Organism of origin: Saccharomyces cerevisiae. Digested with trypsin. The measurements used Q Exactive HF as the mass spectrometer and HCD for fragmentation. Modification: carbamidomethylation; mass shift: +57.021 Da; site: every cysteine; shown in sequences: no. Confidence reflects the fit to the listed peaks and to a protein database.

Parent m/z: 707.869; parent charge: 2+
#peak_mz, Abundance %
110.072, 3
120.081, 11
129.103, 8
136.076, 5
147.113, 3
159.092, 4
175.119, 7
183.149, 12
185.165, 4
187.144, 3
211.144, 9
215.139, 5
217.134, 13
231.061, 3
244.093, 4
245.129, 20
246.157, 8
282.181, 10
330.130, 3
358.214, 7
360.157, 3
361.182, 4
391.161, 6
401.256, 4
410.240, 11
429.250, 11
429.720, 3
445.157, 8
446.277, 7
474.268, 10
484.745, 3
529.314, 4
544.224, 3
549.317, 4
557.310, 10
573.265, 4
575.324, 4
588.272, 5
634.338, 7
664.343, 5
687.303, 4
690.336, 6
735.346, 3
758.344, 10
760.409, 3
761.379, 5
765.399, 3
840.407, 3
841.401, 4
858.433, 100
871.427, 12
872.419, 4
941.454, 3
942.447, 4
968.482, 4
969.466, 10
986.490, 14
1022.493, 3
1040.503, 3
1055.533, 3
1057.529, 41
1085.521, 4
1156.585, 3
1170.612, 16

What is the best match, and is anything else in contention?
* FPIAQPATDVEAR, 99%

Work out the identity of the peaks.
175.119	y1+
246.157	y2+
474.268	y4+
690.336	y6+
761.379	y7+
858.433	y8+
429.720	y8++
986.490	y9+
1057.529	y10+
1170.612	y11+
634.338	y12++
245.129	b2+
358.214	b3+
429.250	b4+
557.310	b5+
841.401	y8-NH3+
968.482	y9-H2O+
969.466	y9-NH3+
484.745	y9-H2O++
1040.503	y10-NH3+
217.134	a2+
401.256	a4+
529.314	a5+
183.149	internal PI-CO
211.144	internal PI
282.181	internal PIA
410.240	internal PIAQ
120.081	imm F

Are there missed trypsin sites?
No site was missed.

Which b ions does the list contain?
b2, b3, b4 and b5.

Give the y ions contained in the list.
y1, y2, y4, y6, y7, y8, y9, y10, y11 and y12.